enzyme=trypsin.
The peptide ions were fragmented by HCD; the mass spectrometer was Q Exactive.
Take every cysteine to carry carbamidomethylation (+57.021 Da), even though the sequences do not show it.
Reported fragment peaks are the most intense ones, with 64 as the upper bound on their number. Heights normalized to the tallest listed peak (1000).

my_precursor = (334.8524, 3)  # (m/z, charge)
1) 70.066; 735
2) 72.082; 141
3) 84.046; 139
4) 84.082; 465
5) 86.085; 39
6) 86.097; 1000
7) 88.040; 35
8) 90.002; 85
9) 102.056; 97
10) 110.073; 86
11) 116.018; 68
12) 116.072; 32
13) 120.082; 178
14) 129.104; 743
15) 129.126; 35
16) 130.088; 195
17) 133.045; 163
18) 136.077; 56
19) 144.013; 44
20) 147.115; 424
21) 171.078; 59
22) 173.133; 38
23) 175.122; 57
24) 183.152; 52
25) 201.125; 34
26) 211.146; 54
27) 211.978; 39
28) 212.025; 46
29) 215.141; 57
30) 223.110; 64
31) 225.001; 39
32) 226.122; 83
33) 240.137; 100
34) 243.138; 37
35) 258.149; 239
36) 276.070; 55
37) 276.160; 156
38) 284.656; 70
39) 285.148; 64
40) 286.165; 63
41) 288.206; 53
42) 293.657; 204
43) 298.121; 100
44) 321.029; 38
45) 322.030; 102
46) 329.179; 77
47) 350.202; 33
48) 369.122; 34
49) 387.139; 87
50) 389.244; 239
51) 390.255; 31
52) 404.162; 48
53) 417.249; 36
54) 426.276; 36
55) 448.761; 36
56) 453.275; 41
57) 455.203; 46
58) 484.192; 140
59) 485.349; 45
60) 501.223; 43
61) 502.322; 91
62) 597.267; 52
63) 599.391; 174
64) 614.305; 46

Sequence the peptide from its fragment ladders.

From precursor m/z 334.8524 and charge 3+, the neutral mass comes to 1001.535 Da.

In the y series, reading runs from the C-terminus and begins at water plus a proton (19.018):
y1 147.115: +128.097 = K
y2 276.160: +129.045 = E
y3 389.244: +113.084 = L/I
y4 502.322: +113.078 = L/I
y5 599.391: +97.069 = P
Taking the last y ion from MH+ leaves 403.15 = an unresolved gap

b series, read from the N-terminus, starting from a proton (1.007):
b2 276.070: +275.063 = tentatively C(+57.02) + D, order unknown
b3 404.162: +128.092 = K
b4 501.223: +97.061 = P
b5 614.305: +113.082 = L/I
Whole peptide (MH+, less water) minus the last b ion: 370.23 = an unresolved gap

Partial sequence: <gap 275.063>KPLLEK. L stands for leucine or isoleucine, which have the same mass.

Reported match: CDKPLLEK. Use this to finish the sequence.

Gap 275.063 -> C[Carbamidomethyl]D (275.058)
Total: 1001.522 Da calculated, 1001.535 Da from the precursor.

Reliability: confident, 99%
Peak labels: Imm-P at 70.066, Imm-E-18 at 84.046, Imm-K-17 at 84.082, Imm-L/I at 86.097, Imm-D at 88.040, Imm-E at 102.056, y1-18 at 129.104, y1-17 at 130.088, a1 at 133.045, y1 at 147.115, internal-PL-28 at 183.152, internal-PL at 211.146, internal-LE-28 at 215.141, internal-LE at 243.138, y2-18 at 258.149, b2 at 276.070, y2 at 276.160, prec-17^3+ at 329.179, b3-17 at 387.139, y3 at 389.244, b3 at 404.162, internal-PLLE at 453.275, b4-17 at 484.192, b4 at 501.223, y4 at 502.322, b5-17 at 597.267, y5 at 599.391, b5 at 614.305